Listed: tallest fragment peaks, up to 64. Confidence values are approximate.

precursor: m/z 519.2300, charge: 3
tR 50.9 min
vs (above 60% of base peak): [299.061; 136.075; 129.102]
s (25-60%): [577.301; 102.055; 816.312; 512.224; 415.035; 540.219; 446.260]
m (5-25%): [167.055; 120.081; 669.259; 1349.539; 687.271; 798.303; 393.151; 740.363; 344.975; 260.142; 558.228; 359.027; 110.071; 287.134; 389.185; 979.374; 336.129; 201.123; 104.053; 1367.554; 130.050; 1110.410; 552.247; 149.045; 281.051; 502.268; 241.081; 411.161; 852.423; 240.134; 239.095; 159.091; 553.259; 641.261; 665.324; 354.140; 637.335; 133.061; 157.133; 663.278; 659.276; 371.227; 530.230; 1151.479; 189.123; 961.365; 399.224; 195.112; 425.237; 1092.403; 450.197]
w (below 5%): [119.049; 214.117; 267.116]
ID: ESHGFEEYMKELG
ID confidence: almost certain, 99%
PTMs: none
Precursor mass error: +1.4 ppm
Intensity explained: 54%
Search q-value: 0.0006
Species: Mus musculus
Peak identities:
mz,ion
189.123,y2
446.260,y4
577.301,y5
740.363,y6
354.140,b3
411.161,b4
558.228,b5
687.271,b6
816.312,b7
979.374,b8
1110.410,b9
1367.554,b11
336.129,b3-18
393.151,b4-18
540.219,b5-18
669.259,b6-18
798.303,b7-18
961.365,b8-18
1092.403,b9-18
1349.539,b11-18
102.055,a1
659.276,a6
260.142,internal MK
371.227,internal KEL
389.185,internal MKE
502.268,internal MKEL
552.247,internal EYMK
104.053,imm M
110.071,imm H
120.081,imm F
136.075,imm Y

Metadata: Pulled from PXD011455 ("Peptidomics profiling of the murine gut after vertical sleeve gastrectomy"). Sampled organism(s): Mus musculus. The sample: extract: 80% acetonitrile supernatant, HLB solid phase extraction, reduced and alkylated peptides. There was no protease digestion in this experiment. Measurements were performed with Q Exactive as the instrument.